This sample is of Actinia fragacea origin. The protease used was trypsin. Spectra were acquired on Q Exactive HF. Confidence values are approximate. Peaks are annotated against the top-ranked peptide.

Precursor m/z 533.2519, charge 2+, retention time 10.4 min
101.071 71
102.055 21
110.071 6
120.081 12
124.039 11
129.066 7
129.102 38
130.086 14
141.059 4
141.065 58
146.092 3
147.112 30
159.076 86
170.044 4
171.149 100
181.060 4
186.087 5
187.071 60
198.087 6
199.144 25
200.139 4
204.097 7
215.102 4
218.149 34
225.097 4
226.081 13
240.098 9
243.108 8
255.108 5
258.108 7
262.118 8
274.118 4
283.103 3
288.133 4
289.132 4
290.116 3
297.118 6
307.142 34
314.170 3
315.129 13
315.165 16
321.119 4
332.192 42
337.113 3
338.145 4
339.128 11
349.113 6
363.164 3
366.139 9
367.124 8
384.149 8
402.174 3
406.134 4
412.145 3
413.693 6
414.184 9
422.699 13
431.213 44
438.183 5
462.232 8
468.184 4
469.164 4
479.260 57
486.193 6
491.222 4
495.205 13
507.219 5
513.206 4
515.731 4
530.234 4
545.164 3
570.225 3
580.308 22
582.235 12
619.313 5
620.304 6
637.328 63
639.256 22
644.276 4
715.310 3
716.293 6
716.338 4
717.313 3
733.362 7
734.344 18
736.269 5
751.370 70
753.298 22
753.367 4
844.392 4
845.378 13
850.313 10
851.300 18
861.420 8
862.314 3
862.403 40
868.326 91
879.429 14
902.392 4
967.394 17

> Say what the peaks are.
y1 (147.112) | y2 (218.149) | y3 (332.192) | y4 (479.260) | y5 (580.308) | y6 (637.328) | y7 (751.370) | y8 (879.429) | b2 (187.071) | b3 (315.129) | b5 (486.193) | y1-18 (129.102) | y1-17 (130.086) | y2-18 (200.139) | y3-17 (315.165) | y4-17 (462.232) | y6-18 (619.313) | y6-17 (620.304) | y7-18 (733.362) | y7-17 (734.344) | y8-18 (861.420) | y8-17 (862.403) | y8-18^2+ (431.213) | b3-18 (297.118) | b4-17 (412.145) | b5-18 (468.184) | b5-17 (469.164) | b7-18 (716.293) | a2 (159.076) | internal-NA (186.087) | internal-EQ-18 (240.098) | internal-QN (243.108) | internal-EQ (258.108) | internal-FN (262.118) | internal-TFN (363.164) | immonium Q (101.071) | immonium E (102.055) | immonium F (120.081)

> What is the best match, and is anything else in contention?
GEQNGTFNAK (near certain)

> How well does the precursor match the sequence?
A theoretical m/z of 533.2516 puts the error at +0.5 ppm.

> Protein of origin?
Fascin (LOC116297236, A0A6P8I187, Actinia tenebrosa), residues 459 to 468.